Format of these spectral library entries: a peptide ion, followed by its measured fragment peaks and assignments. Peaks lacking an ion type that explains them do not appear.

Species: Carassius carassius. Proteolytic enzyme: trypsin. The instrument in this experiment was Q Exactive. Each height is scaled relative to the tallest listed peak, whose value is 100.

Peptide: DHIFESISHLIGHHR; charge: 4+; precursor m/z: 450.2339
175.119	17	y1
225.099	29	a2
253.093	67	b2
312.177	23	y2
366.178	26	b3
506.258	45	y4
619.343	100	y5
956.509	41	y8
Estimated probability: 99%